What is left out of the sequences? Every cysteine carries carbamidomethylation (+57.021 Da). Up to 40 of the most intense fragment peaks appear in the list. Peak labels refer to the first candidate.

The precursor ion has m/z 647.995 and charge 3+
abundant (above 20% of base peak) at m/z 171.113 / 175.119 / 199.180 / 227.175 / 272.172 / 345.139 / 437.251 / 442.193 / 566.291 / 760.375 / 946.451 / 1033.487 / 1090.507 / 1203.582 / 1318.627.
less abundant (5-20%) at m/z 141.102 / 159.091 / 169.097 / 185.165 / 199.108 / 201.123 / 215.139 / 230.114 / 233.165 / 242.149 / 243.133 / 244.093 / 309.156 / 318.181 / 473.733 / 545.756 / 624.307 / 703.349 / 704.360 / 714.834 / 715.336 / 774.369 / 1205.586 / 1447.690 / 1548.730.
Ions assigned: 141.10 -> int(AP-CO) | 159.09 -> imm. W | 169.10 -> int(AP) | 171.11 -> int(IG) | 175.12 -> y1 | 199.11 -> int(PT) | 199.18 -> a2 | 227.18 -> b2 | 230.11 -> int(TQ) | 244.09 -> int(QD) | 345.14 -> int(TQD) | 437.25 -> y3 | 442.19 -> int(PTQD) | 473.73 -> y7^2 | 545.76 -> y9^2 | 566.29 -> y4 | 703.35 -> y5 | 714.83 -> y12-H2O^2 | 715.34 -> y12-NH3^2 | 760.38 -> y6 | 774.37 -> y13^2 | 946.45 -> y7 | 1033.49 -> y8 | 1090.51 -> y9 | 1203.58 -> y10 | 1318.63 -> y11
Call: LLAPTQDIGSWGHEYVR (prob. 0.90)
Mods: none
Chemical formula: C88H132N24O26
Explained intensity: 76%
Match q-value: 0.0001
Species: Madurella mycetomatis

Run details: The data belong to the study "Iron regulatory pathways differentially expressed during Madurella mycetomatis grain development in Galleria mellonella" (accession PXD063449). The biological material was derived from Madurella mycetomatis. The sample: strain: MM55; material: mycelia; treatment: iron limitation; time: 7 days; medium: iron-deplete yeast nitrogen base with glucose and glutamine, pH 6.5; extract: SDS lysate, FASP tryptic digest. The proteins had been digested by trypsin. Acquired on Q Exactive with HCD.